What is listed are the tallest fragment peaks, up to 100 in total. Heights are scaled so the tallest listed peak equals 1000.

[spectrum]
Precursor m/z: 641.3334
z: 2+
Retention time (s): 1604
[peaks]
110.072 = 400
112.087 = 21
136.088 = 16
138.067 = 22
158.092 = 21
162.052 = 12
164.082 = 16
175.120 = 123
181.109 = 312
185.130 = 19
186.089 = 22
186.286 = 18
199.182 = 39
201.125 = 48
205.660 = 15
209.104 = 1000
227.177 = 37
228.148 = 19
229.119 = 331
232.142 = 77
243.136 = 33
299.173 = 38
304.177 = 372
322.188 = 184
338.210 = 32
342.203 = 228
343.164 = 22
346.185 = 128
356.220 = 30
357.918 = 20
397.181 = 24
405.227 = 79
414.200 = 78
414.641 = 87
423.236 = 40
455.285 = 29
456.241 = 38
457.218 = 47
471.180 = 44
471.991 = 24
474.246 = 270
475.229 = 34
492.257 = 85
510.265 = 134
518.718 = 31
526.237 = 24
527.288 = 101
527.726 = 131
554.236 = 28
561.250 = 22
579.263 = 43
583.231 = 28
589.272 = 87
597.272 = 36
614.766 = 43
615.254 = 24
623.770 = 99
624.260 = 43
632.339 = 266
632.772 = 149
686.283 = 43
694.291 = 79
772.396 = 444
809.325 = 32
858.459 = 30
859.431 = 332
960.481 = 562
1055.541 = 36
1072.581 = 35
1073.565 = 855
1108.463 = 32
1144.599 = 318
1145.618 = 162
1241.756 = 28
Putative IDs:
* HALTSPSLGGQ(deam)GR | confident
Modifications: deamidation on Q11; Calculated monoisotopic mass: 1280.6473 Da; Mass error: +3.8 ppm; Matched intensity: 62%; Taxon: Homo sapiens; Residues whose order the peaks leave open: P6-L8, G9-Q11
Marked peaks: 110.072 is imm. H | 112.087 is imm. R-NH3 | 158.092 is y1-NH3 | 175.120 is y1 | 181.109 is a2 | 185.130 is AL internal | 201.125 is SL internal | 209.104 is b2 | 232.142 is y2 | 304.177 is b3-H2O | 322.188 is b3 | 405.227 is b4-H2O | 423.236 is b4 | 475.229 is y5 | 492.257 is b5-H2O | 510.265 is b5 | 772.396 is y8 | 859.431 is y9 | 960.481 is y10 | 1055.541 is y11-H2O | 1073.565 is y11 | 1144.599 is y12

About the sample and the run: The sample was obtained from Homo sapiens. Protein cleavage by trypsin. Fragmentation by HCD.